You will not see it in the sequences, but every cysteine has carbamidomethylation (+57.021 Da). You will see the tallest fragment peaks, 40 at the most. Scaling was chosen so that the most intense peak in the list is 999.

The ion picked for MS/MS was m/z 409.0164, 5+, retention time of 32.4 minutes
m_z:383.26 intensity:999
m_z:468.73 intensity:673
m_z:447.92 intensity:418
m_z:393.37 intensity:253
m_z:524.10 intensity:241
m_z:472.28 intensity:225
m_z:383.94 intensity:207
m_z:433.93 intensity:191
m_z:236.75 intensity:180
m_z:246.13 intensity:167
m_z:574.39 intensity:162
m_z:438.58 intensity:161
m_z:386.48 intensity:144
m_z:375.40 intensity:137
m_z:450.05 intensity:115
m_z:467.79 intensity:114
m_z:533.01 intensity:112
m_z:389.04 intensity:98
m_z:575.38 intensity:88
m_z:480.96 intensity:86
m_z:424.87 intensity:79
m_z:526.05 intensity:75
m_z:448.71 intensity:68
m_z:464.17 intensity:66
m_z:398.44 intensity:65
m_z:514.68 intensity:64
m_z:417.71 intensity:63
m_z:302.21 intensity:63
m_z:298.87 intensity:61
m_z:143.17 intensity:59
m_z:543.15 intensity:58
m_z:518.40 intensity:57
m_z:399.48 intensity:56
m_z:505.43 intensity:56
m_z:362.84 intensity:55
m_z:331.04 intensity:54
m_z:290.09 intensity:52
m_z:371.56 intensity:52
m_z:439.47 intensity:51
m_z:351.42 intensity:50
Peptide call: GLHHSAGPHPPGKGPAAPEAR
Confidence in the match: 99%
Modifications: none; Explained intensity: 44%; From protein: Anaphase-promoting complex subunit 2 (TPRN, A0A8C0MAY9); Protein positions: 239-259; Protein's organism: Canis lupus; Measured neutral mass: 2040.046 Da; Order not fixed by the main ion series: G1-H9, P10-A17, A20-R21
Fragment matches: a2 = 143.17, y4++ = 236.75, y2 = 246.13, b3-H2O = 290.09, y3 = 375.40, y12+++ = 383.26, b9++ = 447.92, y4 = 472.28, b17+++ = 524.10, y12++ = 574.39

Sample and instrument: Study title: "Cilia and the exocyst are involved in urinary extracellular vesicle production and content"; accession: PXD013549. Sample species: Canis lupus familiaris. Conditions of this sample: strain: MDCK; material: extracellular vesicles from conditioned medium; medium: MEM with 5% exosome-depleted FBS; extract: ultracentrifugation pellet, tryptic digest. Protease used: trypsin. For these measurements the instrument was LTQ Orbitrap Elite. Fragment masses are of low resolution, good to about 0.5 m/z.